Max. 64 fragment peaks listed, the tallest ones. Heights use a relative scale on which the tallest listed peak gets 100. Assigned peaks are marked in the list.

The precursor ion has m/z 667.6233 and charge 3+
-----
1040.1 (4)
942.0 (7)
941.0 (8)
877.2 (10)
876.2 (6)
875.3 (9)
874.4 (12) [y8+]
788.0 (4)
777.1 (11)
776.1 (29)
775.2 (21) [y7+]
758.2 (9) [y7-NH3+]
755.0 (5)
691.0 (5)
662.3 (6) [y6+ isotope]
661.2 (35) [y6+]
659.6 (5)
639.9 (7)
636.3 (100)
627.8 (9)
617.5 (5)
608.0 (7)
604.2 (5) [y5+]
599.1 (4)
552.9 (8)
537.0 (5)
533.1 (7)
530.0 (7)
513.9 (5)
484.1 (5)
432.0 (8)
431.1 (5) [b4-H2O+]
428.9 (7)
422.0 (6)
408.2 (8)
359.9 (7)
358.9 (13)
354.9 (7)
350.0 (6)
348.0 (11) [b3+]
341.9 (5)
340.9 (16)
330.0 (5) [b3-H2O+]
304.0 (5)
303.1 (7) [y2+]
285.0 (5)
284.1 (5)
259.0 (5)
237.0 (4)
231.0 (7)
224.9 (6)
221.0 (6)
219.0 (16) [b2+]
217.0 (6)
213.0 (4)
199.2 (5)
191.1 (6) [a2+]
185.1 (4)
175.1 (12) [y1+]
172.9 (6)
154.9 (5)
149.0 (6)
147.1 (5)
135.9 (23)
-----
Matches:
1. M[Oxidation]AETVDTSEM[Oxidation]VNGATEQR (high)
Modified residues: oxidation on M1 and oxidation on M10 | Calculated monoisotopic mass: 1999.8463 Da | Mass error: +0.9 ppm | Protein: Spectrin beta chain, non-erythrocytic 1 (SPTBN1, Q01082) | Precursor neutral mass: 1999.848 Da

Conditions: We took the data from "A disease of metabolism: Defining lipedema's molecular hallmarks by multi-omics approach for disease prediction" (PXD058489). This one is from Homo sapiens. Conditions of this sample: run type: fraction series; material: subcutaneous adipose tissue; fraction: gel slice 1. Proteins were digested with trypsin. Measurements were performed with Orbitrap Fusion Lumos as the instrument. Low-resolution MS/MS; allow 0.5 m/z on fragment masses.